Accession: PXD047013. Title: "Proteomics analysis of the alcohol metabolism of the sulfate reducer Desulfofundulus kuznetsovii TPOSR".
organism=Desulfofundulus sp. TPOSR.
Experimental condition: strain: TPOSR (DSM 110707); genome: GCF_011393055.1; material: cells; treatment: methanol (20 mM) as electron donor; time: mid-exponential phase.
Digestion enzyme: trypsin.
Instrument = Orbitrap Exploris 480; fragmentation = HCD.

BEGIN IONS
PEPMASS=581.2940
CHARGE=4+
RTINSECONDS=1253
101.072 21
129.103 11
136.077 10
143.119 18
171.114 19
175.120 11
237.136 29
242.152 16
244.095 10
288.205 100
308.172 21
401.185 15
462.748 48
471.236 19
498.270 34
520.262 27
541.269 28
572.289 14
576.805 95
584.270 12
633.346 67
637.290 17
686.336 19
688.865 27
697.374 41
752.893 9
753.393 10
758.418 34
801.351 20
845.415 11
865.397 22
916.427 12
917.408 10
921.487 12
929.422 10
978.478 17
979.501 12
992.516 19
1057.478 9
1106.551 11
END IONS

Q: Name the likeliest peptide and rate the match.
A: VHAYTNDQQILDMPHRDLR
Conf.: 99%

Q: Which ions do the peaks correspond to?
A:
101.072 → imm. Q
136.077 → imm. Y
175.120 → y1
237.136 → b2
242.152 → QI internal
244.095 → DQ internal
288.205 → y2
308.172 → b3
401.185 → b7++
462.748 → y7++
471.236 → b4
520.262 → y8++
572.289 → b5
576.805 → y9++
633.346 → y10++
686.336 → b6
688.865 → y11-NH3++
697.374 → y11++
752.893 → y12-NH3++
753.393 → y12-NH3++ iso1
801.351 → b7
929.422 → b8
1057.478 → b9

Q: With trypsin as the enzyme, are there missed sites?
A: Yes; the enzyme missed 1, after R16.

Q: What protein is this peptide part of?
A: Glyceraldehyde-3-phosphate dehydrogenase (SAMN02745219_00590, A0A1M6C463, Desulfofundulus thermosubterraneus), residues 186 to 204.